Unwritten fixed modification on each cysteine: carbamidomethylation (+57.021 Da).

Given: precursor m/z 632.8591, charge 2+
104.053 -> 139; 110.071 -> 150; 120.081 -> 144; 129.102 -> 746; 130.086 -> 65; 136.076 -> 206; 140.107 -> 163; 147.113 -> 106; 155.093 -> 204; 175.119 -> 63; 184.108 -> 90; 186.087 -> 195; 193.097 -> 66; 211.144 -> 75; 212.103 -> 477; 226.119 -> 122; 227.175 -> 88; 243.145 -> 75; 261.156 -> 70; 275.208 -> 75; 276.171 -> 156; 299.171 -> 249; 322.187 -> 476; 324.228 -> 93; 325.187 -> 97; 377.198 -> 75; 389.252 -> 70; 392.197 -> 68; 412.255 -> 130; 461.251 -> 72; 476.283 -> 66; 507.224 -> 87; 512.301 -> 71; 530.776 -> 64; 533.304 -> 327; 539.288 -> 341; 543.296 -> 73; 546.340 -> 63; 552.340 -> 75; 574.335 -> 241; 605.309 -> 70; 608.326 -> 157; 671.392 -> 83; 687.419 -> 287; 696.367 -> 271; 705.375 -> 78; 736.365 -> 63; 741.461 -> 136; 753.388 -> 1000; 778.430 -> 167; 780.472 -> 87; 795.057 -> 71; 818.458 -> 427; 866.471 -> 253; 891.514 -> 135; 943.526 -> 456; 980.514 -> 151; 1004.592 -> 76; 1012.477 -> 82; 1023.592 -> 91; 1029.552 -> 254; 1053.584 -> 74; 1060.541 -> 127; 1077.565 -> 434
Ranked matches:
  HK[Propionyl]PLLIDMNK: 0.90
Modifications: propionylation on K2; Formula: C57H97N15O15S; Theoretical neutral mass: 1263.7009 Da; Error: +2.1 ppm; Bonds covered: 5 of 9; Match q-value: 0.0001; Order taken from the database: H1-K2, P3-I6
Explained peaks: 147.113 [y1]; 261.156 [y2]; 392.197 [y3]; 507.224 [y4]; 943.526 [y8]; 322.187 [b2]; 129.102 [y1-H2O]; 130.086 [y1-NH3]; 243.145 [y2-H2O]; 741.461 [b6-NH3]; 104.053 [immonium M]; 110.071 [immonium H]

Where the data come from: The study's record names Escherichia coli and Homo sapiens. Conditions of this sample: strain: A549; material: cells; treatment: 4% formaldehyde fixation; dose: 1 mM labeling reagent; time: 30 min labeling; medium: Ham's F-12K with 10% FBS. The enzyme used for digestion was trypsin. These are HCD spectra acquired on Orbitrap Eclipse.